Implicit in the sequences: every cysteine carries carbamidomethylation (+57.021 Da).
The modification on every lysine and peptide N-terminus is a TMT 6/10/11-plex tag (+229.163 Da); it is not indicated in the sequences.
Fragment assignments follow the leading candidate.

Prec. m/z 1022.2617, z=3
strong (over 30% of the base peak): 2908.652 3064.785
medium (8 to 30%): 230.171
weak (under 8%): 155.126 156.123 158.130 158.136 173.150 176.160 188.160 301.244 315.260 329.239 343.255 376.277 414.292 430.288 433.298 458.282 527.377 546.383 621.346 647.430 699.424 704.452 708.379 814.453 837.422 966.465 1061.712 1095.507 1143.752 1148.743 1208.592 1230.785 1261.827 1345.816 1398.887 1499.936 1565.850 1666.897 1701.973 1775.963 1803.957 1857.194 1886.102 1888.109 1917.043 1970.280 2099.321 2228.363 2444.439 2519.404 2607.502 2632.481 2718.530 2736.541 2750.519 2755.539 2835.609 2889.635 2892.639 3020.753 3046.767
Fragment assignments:
3064.785: p
230.171: intact tag
1148.743: y(7)
1803.957: b(11)
458.282: b(2)
329.239: b(1)
2736.541: y(18)
301.244: a(1)
1398.887: y(9)
1261.827: y(8)
704.452: y(5)
1565.850: b(9)
2607.502: y(17)
1499.936: y(10)
433.298: y(2)
376.277: y(1)
1095.507: b(7)
1970.280: y(12)
1775.963: a(11)
2444.439: y(16)
1917.043: b(12)
1666.897: b(10)
2228.363: y(14)
621.346: b(3)
966.465: b(6)
2099.321: y(13)
1061.712: y(6)
1857.194: y(11)
837.422: b(5)
546.383: y(3)
430.288: a(2)
708.379: b(4)
647.430: y(4)
2718.530: y(18)-H2O
2632.481: b(17)
1208.592: b(8)
2519.404: b(16)
Best candidate: VEYSEEELKTHISKGTLGK
Match confidence: very strong
Also possible: none found
Modifications: only the fixed ones
Formula: C126[13C]16H234N28[15N]4O41
Theoretical neutral mass: 3063.7627 Da
Precursor error: +0.2 ppm
Explained intensity: 68%
Bond coverage: 18 of 18
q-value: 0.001
Protein: X-ray repair cross-complementing protein 6 (XRCC6, P12956)
Position in protein: 557-575
Observed mass: 3063.763 Da

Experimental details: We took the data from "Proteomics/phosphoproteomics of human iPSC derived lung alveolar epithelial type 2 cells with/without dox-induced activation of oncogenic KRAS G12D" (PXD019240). Sampled organism(s): Homo sapiens. Conditions of this sample: strain: iPSC line with NKX2-1 GFP and SFTPC tdTomato reporters; material: iPSC-derived alveolar epithelial type 2 cells; genotype: doxycycline-inducible KRAS G12D in AAVS1; extract: whole proteome; tmt mix: doxycycline vs vehicle. Protease for the digest: trypsin. The spectra were recorded on Q Exactive HF-X. Charge deconvolution was applied to those fragments whose charge was readable.